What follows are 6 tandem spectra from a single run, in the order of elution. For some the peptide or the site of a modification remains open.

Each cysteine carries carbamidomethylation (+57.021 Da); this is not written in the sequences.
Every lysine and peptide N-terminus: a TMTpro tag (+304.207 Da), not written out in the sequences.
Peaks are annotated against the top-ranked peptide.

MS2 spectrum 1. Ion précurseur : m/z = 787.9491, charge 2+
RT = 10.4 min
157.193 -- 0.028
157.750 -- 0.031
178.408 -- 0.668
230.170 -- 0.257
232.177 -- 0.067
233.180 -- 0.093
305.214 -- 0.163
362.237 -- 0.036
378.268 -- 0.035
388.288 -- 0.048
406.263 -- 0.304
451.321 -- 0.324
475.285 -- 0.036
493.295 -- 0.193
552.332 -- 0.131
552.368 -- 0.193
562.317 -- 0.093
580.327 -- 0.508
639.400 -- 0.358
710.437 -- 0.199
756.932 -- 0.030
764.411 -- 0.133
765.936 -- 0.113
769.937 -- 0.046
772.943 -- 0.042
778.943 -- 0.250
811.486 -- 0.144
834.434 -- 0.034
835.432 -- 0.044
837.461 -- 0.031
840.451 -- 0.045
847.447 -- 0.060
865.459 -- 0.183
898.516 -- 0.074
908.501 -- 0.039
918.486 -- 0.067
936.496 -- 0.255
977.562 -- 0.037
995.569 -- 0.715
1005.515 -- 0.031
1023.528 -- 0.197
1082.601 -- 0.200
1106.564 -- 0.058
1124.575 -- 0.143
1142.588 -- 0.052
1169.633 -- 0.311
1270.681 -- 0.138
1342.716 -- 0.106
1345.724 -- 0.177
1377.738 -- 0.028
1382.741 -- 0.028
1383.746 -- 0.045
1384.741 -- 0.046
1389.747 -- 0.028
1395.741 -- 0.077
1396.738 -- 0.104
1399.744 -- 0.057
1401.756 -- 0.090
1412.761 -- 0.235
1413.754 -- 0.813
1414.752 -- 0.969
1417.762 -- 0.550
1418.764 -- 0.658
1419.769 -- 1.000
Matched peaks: 451.321 is y1, 552.368 is y2, 639.400 is y3, 710.437 is y4, 811.486 is y5, 898.516 is y6, 995.569 is y7, 1082.601 is y8, 1169.633 is y9, 406.263 is b1, 493.295 is b2, 580.327 is b3, 764.411 is b5, 865.459 is b6, 936.496 is b7, 1023.528 is b8, 1124.575 is b9, 977.562 is y7-18, 475.285 is b2-18, 562.317 is b3-18, 847.447 is b6-18, 918.486 is b7-18, 1005.515 is b8-18, 1106.564 is b9-18, 378.268 is a1, 552.332 is a3, 837.461 is a6, 908.501 is a7, 778.943 is p-18(2+), 305.214 is tag ion
Shortlist:
* TSSPSTASTK, probability 99%

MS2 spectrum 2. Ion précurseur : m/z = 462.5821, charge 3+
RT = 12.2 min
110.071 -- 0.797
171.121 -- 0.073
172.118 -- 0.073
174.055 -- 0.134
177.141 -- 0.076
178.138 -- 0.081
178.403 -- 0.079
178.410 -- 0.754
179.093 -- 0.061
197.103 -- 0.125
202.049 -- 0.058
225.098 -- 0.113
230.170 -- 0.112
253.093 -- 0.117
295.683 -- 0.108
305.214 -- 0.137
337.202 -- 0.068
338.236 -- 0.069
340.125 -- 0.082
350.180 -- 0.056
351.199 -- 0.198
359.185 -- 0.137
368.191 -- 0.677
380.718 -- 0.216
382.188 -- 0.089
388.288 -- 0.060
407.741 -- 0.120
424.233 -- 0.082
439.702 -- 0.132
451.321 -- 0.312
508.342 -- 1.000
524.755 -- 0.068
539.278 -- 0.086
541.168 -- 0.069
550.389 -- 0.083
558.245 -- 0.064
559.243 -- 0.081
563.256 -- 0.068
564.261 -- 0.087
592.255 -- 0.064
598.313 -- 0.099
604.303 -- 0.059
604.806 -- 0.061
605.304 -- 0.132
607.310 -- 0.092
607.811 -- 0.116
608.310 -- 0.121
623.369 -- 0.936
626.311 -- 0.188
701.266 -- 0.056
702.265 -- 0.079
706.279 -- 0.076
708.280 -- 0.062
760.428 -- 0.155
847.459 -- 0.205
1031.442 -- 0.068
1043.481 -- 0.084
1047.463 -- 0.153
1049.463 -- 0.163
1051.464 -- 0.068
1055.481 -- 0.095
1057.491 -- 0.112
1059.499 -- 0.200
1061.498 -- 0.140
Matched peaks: 451.321 is y1, 508.342 is y2, 623.369 is y3, 760.428 is y4, 380.718 is y4(2+), 847.459 is y5, 424.233 is y5(2+), 539.278 is b2, 626.311 is b3, 382.188 is b4(2+), 439.702 is b5(2+), 598.313 is a3, 197.103 is internal SH-28, 225.098 is internal SH, 253.093 is internal HD, 340.125 is internal SHD, 110.071 is imm H, 305.214 is tag ion
Shortlist:
* M(+15.99)SSHDGK, probability 95%

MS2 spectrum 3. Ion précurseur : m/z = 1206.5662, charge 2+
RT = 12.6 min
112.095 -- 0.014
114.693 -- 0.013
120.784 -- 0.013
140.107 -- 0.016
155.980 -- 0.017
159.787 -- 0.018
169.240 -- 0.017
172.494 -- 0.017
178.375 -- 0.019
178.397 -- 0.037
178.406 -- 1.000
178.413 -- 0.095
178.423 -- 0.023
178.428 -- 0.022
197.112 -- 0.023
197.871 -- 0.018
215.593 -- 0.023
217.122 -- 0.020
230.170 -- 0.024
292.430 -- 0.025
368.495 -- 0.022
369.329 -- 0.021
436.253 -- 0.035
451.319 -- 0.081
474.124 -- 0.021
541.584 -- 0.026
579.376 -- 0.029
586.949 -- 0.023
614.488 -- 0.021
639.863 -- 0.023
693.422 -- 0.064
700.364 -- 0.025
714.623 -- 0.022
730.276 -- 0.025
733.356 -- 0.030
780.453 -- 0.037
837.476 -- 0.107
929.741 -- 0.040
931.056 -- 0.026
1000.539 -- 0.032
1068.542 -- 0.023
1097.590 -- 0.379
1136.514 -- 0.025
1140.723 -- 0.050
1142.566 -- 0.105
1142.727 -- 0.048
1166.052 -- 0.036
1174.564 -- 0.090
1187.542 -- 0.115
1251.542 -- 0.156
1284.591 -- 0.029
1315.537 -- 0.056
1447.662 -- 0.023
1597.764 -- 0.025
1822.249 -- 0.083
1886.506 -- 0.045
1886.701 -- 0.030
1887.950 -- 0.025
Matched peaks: 451.319 is y1, 579.376 is y2, 693.422 is y4, 780.453 is y5, 837.476 is y6, 1000.539 is y7, 1097.590 is y8, 436.253 is b1, 1315.537 is b11, 1136.514 is b10-64, 1251.542 is b11-64, 1174.564 is p-64(2+)
Shortlist:
* MGGGGAM(+15.99)NM(+15.99)GDPYGSGGQK, probability 70%
* M(+15.99)GGGGAMNM(+15.99)GDPYGSGGQK, probability 10%
* M(+15.99)GGGGAM(+15.99)NMGDPYGSGGQK, probability 10%
The fragments leave the site open.

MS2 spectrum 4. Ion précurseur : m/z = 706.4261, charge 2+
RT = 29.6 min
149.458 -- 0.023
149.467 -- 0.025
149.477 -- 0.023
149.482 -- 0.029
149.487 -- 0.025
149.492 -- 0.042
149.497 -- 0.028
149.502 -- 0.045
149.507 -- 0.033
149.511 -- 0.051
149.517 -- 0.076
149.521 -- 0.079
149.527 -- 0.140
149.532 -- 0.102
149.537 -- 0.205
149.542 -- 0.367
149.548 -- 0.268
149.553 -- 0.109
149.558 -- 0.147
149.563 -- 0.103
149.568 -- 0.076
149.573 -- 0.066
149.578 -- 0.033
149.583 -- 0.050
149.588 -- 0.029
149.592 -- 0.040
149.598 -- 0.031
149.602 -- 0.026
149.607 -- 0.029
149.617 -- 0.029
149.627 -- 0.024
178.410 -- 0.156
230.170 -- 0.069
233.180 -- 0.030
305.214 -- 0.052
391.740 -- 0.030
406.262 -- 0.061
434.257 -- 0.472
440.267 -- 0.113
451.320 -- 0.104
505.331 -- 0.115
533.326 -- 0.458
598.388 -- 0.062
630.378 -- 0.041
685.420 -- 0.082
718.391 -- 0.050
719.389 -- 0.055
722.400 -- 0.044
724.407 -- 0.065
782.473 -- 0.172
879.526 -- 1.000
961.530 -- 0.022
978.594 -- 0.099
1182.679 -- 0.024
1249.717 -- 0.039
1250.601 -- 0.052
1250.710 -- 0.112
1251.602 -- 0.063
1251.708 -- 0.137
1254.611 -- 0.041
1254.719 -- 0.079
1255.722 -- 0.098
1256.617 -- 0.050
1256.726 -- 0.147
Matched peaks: 451.320 is y1, 598.388 is y2, 685.420 is y3, 782.473 is y4, 391.740 is y4(2+), 879.526 is y5, 440.267 is y5(2+), 978.594 is y6, 434.257 is b1, 533.326 is b2, 630.378 is b3, 961.530 is b6, 406.262 is a1, 505.331 is a2, 305.214 is tag ion
Shortlist:
* EVPPSFK, probability 99%

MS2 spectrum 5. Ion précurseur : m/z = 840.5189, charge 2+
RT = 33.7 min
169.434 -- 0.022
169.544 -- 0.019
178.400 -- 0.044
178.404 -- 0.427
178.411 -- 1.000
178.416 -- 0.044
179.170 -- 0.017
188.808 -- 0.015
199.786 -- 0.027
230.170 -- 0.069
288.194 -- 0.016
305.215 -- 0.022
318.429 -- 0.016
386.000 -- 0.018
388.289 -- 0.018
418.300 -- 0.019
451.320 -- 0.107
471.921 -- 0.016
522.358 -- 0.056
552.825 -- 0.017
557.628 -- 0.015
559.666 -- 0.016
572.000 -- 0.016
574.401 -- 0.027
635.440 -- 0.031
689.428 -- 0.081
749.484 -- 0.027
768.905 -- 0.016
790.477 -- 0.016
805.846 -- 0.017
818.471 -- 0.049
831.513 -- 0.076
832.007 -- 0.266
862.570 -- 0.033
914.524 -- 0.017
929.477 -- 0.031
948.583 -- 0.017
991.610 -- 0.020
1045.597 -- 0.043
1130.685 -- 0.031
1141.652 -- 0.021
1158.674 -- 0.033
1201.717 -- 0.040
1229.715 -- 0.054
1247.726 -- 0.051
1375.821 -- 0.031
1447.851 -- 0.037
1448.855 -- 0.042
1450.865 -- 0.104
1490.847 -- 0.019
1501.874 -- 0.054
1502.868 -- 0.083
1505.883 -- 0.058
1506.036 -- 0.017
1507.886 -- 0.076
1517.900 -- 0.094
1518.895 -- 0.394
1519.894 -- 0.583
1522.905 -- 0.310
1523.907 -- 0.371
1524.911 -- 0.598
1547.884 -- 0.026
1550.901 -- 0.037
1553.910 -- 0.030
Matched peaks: 451.320 is y1, 522.358 is y2, 635.440 is y3, 749.484 is y4, 862.570 is y5, 991.610 is y6, 418.300 is b1, 574.401 is b2, 689.428 is b3, 818.471 is b4, 1045.597 is b6, 1158.674 is b7, 1229.715 is b8, 914.524 is b5-17, 1141.652 is b7-17, 790.477 is a4, 1130.685 is a7, 1201.717 is a8, 831.513 is p-18(2+), 832.007 is p-17(2+), 305.215 is tag ion
Shortlist:
* LRDEINLAK, probability 99%

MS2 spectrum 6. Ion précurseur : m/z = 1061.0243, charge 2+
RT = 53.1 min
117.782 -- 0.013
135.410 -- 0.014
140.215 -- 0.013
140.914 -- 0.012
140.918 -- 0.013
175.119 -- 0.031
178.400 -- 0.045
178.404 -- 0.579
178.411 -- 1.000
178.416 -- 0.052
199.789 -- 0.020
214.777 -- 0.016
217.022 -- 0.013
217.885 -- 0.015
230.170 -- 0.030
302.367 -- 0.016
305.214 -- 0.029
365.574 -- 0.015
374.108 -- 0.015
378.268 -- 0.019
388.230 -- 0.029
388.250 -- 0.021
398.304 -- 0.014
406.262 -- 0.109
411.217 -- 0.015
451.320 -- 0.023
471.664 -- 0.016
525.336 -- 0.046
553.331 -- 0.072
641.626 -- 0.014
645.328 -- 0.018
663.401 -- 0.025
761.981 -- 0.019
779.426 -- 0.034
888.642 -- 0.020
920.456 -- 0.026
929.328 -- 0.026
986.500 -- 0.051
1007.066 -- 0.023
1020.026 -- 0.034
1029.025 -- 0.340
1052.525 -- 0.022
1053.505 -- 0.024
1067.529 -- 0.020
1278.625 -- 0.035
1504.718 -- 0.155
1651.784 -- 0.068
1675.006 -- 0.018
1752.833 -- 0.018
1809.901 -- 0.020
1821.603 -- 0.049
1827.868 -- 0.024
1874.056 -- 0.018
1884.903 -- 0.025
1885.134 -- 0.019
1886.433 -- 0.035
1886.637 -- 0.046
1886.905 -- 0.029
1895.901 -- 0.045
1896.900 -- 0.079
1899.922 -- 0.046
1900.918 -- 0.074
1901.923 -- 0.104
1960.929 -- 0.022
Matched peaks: 175.119 is y1, 388.230 is y3, 645.328 is y5, 920.456 is y7, 1067.529 is y8, 406.262 is b1, 553.331 is b2, 779.426 is b4, 1278.625 is y10-64, 1504.718 is y12-64, 1651.784 is y13-64, 378.268 is a1, 525.336 is a2, 1029.025 is p-64(2+), 305.214 is tag ion
Shortlist:
* TFPEM(+15.99)QFFQQENVR, probability 90%

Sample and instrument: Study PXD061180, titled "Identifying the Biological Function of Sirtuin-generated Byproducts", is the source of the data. Sampled organism(s): Homo sapiens. The sample: strain: HCT116; material: cell lysate; extract: soluble fraction after 48-58 °C heat gradient; multiplexed treatments: water control, O-acetyl-ADP-ribose, ADP-ribose, nicotinamide, NAD, AMP (1 mM each). The proteins had been digested by trypsin. For these measurements the instrument was Orbitrap Fusion Lumos and fragmentation was done by HCD.